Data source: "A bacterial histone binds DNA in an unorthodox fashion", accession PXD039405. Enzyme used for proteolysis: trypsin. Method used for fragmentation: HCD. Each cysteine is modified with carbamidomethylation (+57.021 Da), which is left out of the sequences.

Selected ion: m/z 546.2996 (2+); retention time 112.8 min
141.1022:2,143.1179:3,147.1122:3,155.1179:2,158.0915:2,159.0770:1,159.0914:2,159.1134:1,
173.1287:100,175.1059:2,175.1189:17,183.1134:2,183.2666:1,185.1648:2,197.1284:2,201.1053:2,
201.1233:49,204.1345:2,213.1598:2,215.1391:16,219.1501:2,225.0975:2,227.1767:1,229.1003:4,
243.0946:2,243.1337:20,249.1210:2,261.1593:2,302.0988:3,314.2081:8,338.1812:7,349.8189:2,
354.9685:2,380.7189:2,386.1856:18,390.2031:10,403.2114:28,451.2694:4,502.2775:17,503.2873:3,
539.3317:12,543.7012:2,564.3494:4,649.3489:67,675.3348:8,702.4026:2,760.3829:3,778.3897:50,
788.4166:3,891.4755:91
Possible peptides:
1. TVLEFVPMR: 0.99
Mods: none; Formula: C50H82N12O13S; Monoisotopic mass: 1090.5845 Da; Cleavages seen: 6 of 8; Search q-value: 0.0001; From protein: Flagellar assembly protein FliH (B9G79_02460, A0A1Z3N4W5); Protein positions: 20-28; Species: Bdellovibrio bacteriovorus
Peak labels: 158.0915: y(1)-NH3; 173.1287: a(2); 175.1189: y(1); 183.1134: b(2)-H2O; 185.1648: internal-VL-CO; 197.1284: internal-VP; 201.1053: internal-PM-CO; 201.1233: b(2); 213.1598: internal-VL; 229.1003: internal-PM; 243.1337: y(4)-NH3²⁺; 314.2081: b(3); 386.1856: y(3)-NH3; 390.2031: internal-LEF; 403.2114: y(3); 502.2775: y(4); 649.3489: y(5); 760.3829: y(6)-H2O; 778.3897: y(6); 891.4755: y(7)
Another precursor seems to contribute: SHILISSLLGEDLNK [z=3] - 147.1122: y(1); 225.0975: b(2); 338.1812: b(3); 451.2694: b(4); 564.3494: b(5); 675.3348: y(6); 788.4166: y(7)